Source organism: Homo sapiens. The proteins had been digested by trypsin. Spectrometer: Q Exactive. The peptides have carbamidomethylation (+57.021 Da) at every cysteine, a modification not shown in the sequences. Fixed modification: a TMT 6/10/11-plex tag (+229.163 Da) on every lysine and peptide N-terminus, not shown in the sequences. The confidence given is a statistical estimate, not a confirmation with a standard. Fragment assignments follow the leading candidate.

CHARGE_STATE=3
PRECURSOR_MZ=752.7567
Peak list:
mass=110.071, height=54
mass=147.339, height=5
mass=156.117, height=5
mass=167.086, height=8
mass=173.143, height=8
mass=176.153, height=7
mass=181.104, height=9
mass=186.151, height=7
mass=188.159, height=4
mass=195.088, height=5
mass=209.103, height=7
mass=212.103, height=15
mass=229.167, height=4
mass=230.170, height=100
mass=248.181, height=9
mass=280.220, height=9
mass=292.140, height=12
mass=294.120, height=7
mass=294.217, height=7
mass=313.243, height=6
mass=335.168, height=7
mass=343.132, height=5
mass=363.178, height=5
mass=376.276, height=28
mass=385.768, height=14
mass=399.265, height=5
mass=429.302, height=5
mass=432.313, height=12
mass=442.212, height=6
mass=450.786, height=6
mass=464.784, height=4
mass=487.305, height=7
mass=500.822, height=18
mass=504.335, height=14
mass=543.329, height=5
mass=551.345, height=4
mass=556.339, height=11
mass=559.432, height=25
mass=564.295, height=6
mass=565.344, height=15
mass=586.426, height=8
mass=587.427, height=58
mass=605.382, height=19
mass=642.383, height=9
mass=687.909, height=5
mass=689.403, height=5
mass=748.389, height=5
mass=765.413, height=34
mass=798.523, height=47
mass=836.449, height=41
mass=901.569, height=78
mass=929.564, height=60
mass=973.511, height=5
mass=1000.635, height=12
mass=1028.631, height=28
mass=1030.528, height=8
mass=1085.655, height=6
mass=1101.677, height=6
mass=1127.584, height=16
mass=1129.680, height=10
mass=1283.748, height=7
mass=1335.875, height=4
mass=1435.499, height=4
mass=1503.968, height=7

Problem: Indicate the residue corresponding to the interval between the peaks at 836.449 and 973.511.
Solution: The spacing of 137.062 matches histidine (H), whose residue mass is 137.059.

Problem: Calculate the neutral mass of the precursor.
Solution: The expression (m/z − 1.00728) × 3 evaluates to 2255.248 Da.

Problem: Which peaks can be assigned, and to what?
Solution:
m/z 376.276: y1
m/z 504.335: y2
m/z 605.382: y3
m/z 765.413: y4
m/z 836.449: y5
m/z 973.511: y6
m/z 1030.528: y7
m/z 1127.584: y8
m/z 564.295: y8(2+)
m/z 587.427: b1
m/z 294.217: b1(2+)
m/z 798.523: b3
m/z 929.564: b4
m/z 1028.631: b5
m/z 1129.680: b6
m/z 565.344: b6(2+)
m/z 1283.748: b8
m/z 642.383: b8(2+)
m/z 487.305: y2-17
m/z 748.389: y4-17
m/z 556.339: b6-18(2+)
m/z 559.432: a1
m/z 901.569: a4
m/z 1000.635: a5
m/z 1101.677: a6
m/z 195.088: internal GH
m/z 209.103: internal HA
m/z 212.103: internal PN
m/z 292.140: internal PGH
m/z 363.178: internal PGHA
m/z 442.212: internal PNMV
m/z 110.071: immonium H
m/z 230.170: cleaved tag

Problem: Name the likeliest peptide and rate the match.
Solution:
* KPNMVTPGHACTQK (near certain, 99%)

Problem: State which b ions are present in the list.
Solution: b1, b3, b4, b5, b6 and b8.

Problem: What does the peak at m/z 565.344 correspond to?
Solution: The ion b6(2+) gives the peak at m/z 565.344; it corresponds to the first 6 residues (KPNMVT), charge 2+.

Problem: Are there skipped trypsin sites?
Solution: It has none.

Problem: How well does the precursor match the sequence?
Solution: The theoretical value, m/z 752.7568, yields a relative error of -0.2 ppm.